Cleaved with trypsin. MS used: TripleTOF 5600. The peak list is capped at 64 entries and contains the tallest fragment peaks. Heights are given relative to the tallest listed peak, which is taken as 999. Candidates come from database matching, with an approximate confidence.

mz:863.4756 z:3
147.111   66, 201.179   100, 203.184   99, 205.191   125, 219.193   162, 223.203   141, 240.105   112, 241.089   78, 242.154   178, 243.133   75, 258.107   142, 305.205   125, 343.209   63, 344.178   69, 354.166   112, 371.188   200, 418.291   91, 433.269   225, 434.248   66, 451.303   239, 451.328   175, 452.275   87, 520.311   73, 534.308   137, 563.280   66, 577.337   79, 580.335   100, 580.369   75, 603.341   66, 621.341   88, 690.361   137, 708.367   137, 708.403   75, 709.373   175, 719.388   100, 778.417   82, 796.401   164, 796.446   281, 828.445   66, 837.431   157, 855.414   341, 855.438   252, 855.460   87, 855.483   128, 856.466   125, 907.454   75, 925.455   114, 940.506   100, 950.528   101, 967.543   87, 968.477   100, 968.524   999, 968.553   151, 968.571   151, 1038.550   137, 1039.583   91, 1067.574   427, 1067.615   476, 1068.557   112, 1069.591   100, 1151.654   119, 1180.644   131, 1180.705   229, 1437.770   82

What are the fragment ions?
y1 +K(itraq8) = 451.328 | y2 +E = 580.369 | y4 +SE = 796.446 | y6 +LE = 1038.550 | y7 +I = 1151.654 | b1 +(itraq8)-Q = 433.269 | b2 +S = 520.311 | b3 +T = 621.341 | b4 +S = 708.403 | b5 +F = 855.460 | b6 +L = 968.524 | b7 +V = 1067.615 | b8 +L = 1180.705 | b10 +QE = 1437.770 | y4-H2O = 778.417 | y5-H2O = 907.454 | y16-H2O^2 = 1069.591 | b3-H2O = 603.341 | b4-H2O = 690.361 | b5-H2O = 837.431 | b6-H2O = 950.528

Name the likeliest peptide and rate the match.
(itraq8)-QSTSFLVLQEILESEEK(itraq8), very strong

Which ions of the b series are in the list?
b1, b2, b3, b4, b5, b6, b7, b8 and b10.

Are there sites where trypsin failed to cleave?
No site was missed.

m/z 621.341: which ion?
m/z 621.341, ion b3, the first 3 residues (QST), charge 1+.